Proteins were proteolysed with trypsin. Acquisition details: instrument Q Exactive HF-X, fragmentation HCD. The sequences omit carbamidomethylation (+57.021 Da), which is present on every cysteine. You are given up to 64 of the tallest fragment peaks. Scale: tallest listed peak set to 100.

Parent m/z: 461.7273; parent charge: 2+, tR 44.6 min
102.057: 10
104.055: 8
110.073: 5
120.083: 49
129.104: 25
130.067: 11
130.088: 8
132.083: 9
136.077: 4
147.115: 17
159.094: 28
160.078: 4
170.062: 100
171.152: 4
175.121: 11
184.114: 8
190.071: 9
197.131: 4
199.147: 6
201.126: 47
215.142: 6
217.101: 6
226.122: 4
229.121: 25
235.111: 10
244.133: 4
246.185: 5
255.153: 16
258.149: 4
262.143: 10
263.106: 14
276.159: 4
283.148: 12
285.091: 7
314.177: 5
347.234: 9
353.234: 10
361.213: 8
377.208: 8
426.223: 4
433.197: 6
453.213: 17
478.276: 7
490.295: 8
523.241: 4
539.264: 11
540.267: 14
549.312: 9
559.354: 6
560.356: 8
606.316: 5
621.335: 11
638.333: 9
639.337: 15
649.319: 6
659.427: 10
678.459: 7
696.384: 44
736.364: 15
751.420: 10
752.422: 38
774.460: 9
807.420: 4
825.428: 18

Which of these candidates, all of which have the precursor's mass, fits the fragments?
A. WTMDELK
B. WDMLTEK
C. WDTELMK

Selected: B, WDMLTEK.

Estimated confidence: confident
Labelled peaks:
102.057 Imm-E
104.055 Imm-M
129.104 y(1)-H2O
130.088 y(1)-NH3
147.115 y(1)
159.094 Imm-W
258.149 y(2)-H2O
276.159 y(2)
377.208 y(3)
453.213 parent-NH3²⁺
490.295 y(4)
621.335 y(5)
736.364 y(6)